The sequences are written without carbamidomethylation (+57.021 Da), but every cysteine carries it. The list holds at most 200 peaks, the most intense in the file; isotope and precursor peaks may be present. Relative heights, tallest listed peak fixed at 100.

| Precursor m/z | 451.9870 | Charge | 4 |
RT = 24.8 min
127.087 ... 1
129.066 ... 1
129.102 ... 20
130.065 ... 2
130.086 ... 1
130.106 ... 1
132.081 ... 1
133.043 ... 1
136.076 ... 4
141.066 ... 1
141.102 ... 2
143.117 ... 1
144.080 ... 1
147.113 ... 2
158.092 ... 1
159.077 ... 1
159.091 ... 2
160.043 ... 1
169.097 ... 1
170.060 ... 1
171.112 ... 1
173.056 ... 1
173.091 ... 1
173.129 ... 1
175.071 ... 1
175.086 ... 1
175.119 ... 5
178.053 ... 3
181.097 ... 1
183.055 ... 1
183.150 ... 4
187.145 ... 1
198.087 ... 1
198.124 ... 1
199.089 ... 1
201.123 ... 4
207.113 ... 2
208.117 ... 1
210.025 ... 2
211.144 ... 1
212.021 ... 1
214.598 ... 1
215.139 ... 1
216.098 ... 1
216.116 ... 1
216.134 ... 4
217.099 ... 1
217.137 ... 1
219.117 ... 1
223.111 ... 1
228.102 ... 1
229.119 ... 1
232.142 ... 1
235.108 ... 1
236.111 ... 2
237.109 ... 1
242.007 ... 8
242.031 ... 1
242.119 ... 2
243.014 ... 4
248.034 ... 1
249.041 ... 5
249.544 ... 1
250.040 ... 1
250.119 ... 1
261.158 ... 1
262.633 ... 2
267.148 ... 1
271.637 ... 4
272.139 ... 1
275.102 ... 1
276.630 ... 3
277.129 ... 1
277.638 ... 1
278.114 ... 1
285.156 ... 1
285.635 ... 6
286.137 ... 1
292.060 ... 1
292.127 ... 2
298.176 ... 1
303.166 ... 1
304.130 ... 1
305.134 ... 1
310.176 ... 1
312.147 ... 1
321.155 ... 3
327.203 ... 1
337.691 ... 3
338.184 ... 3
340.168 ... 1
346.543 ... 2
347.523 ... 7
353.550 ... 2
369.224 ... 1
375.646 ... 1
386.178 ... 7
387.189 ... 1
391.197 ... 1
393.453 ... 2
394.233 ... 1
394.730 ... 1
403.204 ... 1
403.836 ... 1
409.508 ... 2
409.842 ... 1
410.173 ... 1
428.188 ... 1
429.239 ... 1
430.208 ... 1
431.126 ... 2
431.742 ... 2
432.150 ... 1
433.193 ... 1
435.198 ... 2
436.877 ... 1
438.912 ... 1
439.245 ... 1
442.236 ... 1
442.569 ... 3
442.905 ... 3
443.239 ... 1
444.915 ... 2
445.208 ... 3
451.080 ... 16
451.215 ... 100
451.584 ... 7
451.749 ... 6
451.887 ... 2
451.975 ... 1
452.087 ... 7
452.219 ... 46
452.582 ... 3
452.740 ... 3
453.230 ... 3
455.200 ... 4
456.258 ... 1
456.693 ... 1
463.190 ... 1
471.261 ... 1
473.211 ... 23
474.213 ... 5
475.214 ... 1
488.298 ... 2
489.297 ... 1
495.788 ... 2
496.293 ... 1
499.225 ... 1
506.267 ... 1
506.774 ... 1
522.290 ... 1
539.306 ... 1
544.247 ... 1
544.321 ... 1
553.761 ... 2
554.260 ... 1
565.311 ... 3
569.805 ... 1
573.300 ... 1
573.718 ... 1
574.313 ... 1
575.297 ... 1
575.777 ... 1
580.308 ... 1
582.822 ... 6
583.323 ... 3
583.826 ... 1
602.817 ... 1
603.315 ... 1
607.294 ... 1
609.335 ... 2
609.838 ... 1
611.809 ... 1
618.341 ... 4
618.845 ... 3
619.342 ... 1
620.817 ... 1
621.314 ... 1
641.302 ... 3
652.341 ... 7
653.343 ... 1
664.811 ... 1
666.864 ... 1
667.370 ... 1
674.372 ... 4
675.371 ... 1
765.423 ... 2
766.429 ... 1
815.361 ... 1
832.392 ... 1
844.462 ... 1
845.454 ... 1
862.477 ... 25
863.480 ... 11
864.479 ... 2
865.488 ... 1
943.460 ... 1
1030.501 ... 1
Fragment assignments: 175.119: y1 +R, 338.184: y2 +Y, 565.311: y4 +IN, 652.341: y5 +S, 765.423: y6 +I, 862.477: y7 +P, 431.742: y7 2+, 495.788: y8 2+ +K, 539.306: y9 2+ +S, 582.822: y10 2+ +S, 618.341: y11 2+ +A, 666.864: y12 2+ +P, 444.915: y12 3+, 386.178: b4, 473.211: b5 +S, 237.109: b5 2+, 285.635: b6 2+ +P, 641.302: b7 +A, 321.155: b7 2+, 815.361: b9 +SS, 943.460: b10 +K, 620.817: b13 2+ +PIS, 158.092: y1-NH3, 435.198: y3-NH3, 844.462: y7-H2O, 845.454: y7-NH3, 574.313: y10-NH3 2+, 609.335: y11-H2O 2+, 455.200: b5-H2O, 228.102: b5-H2O 2+, 276.630: b6-H2O 2+, 312.147: b7-H2O 2+, 611.809: b13-H2O 2+, 141.066: int AS-H2O, 141.102: int PA-CO, 159.077: int AS, 169.097: int PA, 173.056: int GD, 173.129: int IS-CO, 175.071: int SS, 183.150: int PI-CO, 198.124: int SK-H2O, 201.123: int IS, 211.144: int PI, 216.134: int SK, 250.119: int NY-CO, 278.114: int NY, 285.156: int SSK-H2O, 298.176: int PIS, 303.166: int SSK, 391.197: int INY, 136.076: Y immonium, 217.137: int SK iso1, 277.129: b6-H2O 2+ iso1, 286.137: b6 2+ iso1, 474.213: b5 iso1, 475.214: b5 iso2, 496.293: y8 2+ iso1, 583.323: y10 2+ iso1, 583.826: y10 2+ iso2, 609.838: y11-H2O 2+ iso1, 618.845: y11 2+ iso1, 619.342: y11 2+ iso2, 621.314: b13 2+ iso1, 653.343: y5 iso1, 667.370: y12 2+ iso1, 766.429: y6 iso1, 863.480: y7 iso1, 864.479: y7 iso2, 865.488: y7 iso3
Top hit: GRGDSPASSKPISINYR (prob. 99%)
Molecular formula: C76H125N25O26
Cleavages seen: 12 of 16
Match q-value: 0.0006
Protein: Fibronectin (FN1, P02751)
Protein positions: 1614-1630
Observed mass: 1803.919 Da
Cleavage: one end was not made by the enzyme
Residues whose order the peaks leave open: G1-D4, I14-N15

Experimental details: The sample was obtained from Homo sapiens. Digest: trypsin. Precursor fragmentation: HCD.